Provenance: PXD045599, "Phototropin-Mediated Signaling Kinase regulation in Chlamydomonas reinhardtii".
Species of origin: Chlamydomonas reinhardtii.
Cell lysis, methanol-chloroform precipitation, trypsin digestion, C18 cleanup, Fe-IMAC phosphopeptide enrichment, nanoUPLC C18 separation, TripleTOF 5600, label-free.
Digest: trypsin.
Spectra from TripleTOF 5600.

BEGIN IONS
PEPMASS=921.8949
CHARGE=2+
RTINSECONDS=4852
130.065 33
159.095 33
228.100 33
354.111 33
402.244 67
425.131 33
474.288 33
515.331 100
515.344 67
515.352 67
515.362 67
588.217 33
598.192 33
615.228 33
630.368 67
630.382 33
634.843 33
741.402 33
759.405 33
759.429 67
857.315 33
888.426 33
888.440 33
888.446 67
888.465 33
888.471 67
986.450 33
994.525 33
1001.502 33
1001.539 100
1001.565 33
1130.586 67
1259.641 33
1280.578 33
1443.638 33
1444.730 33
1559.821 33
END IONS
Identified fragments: 402.244 is y_4; 515.331 is y_5 +L; 630.368 is y_6 +D; 759.405 is y_7 +E; 888.440 is y_8 +E; 1001.539 is y_9 +L; 1130.586 is y_10 +E; 1259.641 is y_11 +E; 741.402 is y_7-H2O; 1443.638 is y_13-H3PO4; 857.315 is b_7-H3PO4; 159.095 is imm W
Ranked matches:
1) WDS[+79.9663]DEELEEDLGGLR: secure, 99%
Mods: phosphorylation on S3
Elemental formula: C74H112N19O34P
Monoisotopic mass: 1841.7357 Da
Matched intensity: 38%
Bond coverage: 8 of 14
Source protein: Uncharacterized protein (CHLRE_07g355900v5, A0A2K3DLM0)
Species: Chlamydomonas reinhardtii
Neutral mass: 1841.775 Da
Order taken from the database: W1-D4, G12-R15